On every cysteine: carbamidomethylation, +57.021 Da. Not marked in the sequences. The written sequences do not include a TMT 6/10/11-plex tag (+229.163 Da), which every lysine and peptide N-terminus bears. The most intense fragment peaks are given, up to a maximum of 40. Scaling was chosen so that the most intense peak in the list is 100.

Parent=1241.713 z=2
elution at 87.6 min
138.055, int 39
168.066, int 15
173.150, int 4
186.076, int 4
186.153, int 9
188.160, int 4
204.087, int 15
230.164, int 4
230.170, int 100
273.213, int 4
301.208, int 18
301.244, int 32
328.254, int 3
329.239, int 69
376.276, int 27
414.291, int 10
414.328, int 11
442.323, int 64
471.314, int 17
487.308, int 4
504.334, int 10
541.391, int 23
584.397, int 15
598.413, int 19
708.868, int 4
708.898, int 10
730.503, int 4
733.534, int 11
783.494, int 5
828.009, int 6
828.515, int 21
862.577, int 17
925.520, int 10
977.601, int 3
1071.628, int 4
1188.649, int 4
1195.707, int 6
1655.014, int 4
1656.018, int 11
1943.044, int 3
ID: VLVGANFEEVAFDEKK (prob. 99%)
Molecular formula: C106[13C]12H187N22[15N]3O32; Monoisotopic mass: 2481.4088 Da; Share of listed intensity explained: 61%; Bond coverage: 11 of 15; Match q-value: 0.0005; From protein: Protein disulfide-isomerase (P4hb, P09103); Location: 373-388; Neutral mass: 2481.411 Da; Residues the ladder does not order: A5-N6, F7-E9, A11-F12
Peaks accounted for:
230.170	tag ion
301.244	a1
329.239	b1
376.276	y1
414.328	a2
442.323	b2
487.308	int EK
541.391	b3
598.413	b4
733.534	y2
783.494	b6
862.577	y3
977.601	y4
1188.649	b9
1195.707	y6

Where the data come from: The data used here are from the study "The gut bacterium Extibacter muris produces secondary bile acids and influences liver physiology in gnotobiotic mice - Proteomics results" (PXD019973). Taxon: Mus musculus. Conditions of this sample: material: liver. Digested with trypsin. Instrument used: Q Exactive HF.